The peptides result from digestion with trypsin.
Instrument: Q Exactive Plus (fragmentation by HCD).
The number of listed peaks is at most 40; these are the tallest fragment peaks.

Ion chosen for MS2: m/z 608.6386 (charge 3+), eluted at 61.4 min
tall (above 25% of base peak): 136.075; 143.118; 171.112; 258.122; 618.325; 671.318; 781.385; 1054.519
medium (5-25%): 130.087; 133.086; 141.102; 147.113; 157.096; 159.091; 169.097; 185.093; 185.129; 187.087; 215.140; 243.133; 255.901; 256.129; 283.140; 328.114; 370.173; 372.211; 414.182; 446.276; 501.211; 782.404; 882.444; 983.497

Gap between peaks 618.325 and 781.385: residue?
A residue mass of 163.063, that of tyrosine (Y), matches the observed gap of 163.060.

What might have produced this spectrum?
{"AVSPANMVATTYGDWLK": "secure"}

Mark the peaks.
{"y1": 147.113, "y3": 446.276, "y5": 618.325, "y6": 781.385, "y9": 1054.519, "b2": 171.112, "b7": 671.318, "y1-17": 130.087, "a2": 143.118, "internal PA-28": 141.102, "internal SP-28": 157.096, "internal PA": 169.097, "internal SP": 185.093, "internal SPA": 256.129, "internal PAN": 283.140, "internal SPAN": 370.173, "internal PANM": 414.182, "immonium Y": 136.075, "immonium W": 159.091}

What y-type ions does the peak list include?
y1, y3, y5, y6 and y9.